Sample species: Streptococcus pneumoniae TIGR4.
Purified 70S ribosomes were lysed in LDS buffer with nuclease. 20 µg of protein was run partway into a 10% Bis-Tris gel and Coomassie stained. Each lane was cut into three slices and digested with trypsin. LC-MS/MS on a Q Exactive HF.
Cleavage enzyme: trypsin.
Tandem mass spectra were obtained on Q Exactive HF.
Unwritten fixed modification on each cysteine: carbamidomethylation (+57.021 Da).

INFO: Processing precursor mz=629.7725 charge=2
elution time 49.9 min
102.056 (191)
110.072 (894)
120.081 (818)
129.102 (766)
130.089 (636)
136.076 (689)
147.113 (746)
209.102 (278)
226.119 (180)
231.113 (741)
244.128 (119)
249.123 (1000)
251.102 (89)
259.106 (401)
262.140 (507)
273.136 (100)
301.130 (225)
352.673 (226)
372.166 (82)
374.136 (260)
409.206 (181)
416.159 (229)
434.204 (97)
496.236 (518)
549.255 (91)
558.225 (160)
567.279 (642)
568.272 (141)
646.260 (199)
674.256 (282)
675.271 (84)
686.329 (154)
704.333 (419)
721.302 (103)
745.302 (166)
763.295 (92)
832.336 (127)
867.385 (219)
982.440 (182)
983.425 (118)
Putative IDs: {"EFDYHASFDK": "near certain, 99%"}
Theoretical neutral mass: 1257.5302 Da; Explained intensity: 81%; From protein: Septation ring formation regulator EzrA (ezrA, Q97RK0); Location: 537-546; Organism: Streptococcus pneumoniae
Marked peaks:
- 147.113: y1
- 262.140: y2
- 409.206: y3
- 496.236: y4
- 567.279: y5
- 704.333: y6
- 352.673: y6^2
- 867.385: y7
- 434.204: y7^2
- 982.440: y8
- 763.295: b6
- 129.102: y1-H2O
- 244.128: y2-H2O
- 686.329: y6-H2O
- 259.106: b2-H2O
- 374.136: b3-H2O
- 674.256: b5-H2O
- 745.302: b6-H2O
- 832.336: b7-H2O
- 102.056: a1
- 249.123: a2
- 209.102: HA internal
- 273.136: YH-CO internal
- 301.130: YH internal
- 372.166: YHA internal
- 416.159: DYH internal
- 110.072: Imm-H
- 120.081: Imm-F
- 136.076: Imm-Y